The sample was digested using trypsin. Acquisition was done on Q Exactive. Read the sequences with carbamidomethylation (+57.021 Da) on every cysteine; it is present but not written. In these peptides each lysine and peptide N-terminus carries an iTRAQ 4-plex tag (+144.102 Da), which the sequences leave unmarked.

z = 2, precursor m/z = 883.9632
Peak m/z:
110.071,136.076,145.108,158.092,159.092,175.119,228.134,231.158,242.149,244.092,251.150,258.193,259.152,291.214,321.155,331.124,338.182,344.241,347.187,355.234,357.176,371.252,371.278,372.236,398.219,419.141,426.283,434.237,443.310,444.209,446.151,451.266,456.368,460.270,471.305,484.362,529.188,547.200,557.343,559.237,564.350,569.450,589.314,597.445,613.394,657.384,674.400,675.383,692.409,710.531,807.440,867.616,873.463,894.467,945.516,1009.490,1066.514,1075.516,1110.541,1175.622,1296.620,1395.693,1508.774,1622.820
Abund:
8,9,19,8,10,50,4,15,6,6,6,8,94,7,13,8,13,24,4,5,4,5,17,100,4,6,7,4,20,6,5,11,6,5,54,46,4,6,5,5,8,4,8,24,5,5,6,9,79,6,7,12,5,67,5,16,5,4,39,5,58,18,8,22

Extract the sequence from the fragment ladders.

Since the precursor at m/z 883.9632 has charge 2+, its neutral mass is 1765.912 Da.

Reading from the C-terminal end, the y series starts at water plus a proton (19.018):
y1 175.119: +156.101 = R
y2 338.182: +163.063 = Y
y3 451.266: +113.084 = L/I
y4 564.350: +113.084 = L/I
y5 692.409: +128.059 = Q
y6 807.440: +115.031 = D
y7 894.467: +87.027 = S
y8 1009.490: +115.023 = D
y9 1110.541: +101.051 = T
y10 1296.620: +186.079 = W
y11 1395.693: +99.073 = V
y12 1508.774: +113.081 = L/I
Whole peptide (MH+) minus the last y ion: 258.15 = N with the terminal +144.10

b ladder, starting at 1.007 for a proton, read from the N-terminus:
b1 259.152: +258.145 = N with the terminal +144.10
b2 372.236: +113.084 = L/I
b3 471.305: +99.069 = V
b4 657.384: +186.079 = W
b6 873.463: +216.079 = a gap that may be D + T, or E + S (this step gives no order)
b8 1075.516: +202.053 = a gap that may be D + S (this step gives no order)

The peptide that matches is NLVWTDSDQLLYR, with a calculated mass of 1765.912 Da. The masses do not tell L from I, so that choice is not read from the ladders.

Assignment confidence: near certain
Fragment matches: b(2) (372.236); b(1) (259.152); y(5) (692.409); y(7) (894.467); y(10) (1296.620); b(3) (471.305); y(1) (175.119); y(9) (1110.541); a(2) (344.241); a(3) (443.310); whole tag (145.108); y(11) (1395.693); y(8) (1009.490); a(1) (231.158); y(2) (338.182); y(2)-NH3 (321.155); y(3) (451.266); imm(W) (159.092); y(5)-NH3 (675.383); imm(Y) (136.076); y(4) (564.350); internal SDQ (331.124); y(1)-NH3 (158.092); y(12) (1508.774); y(6) (807.440); internal TDSD (419.141); internal DQ (244.092); internal SDQL (444.209); internal QL (242.149); internal DSDQ (446.151); b(4) (657.384); b(6) (873.463); internal QLL (355.234); y(3)-NH3 (434.237); internal DQL (357.176); b(8) (1075.516)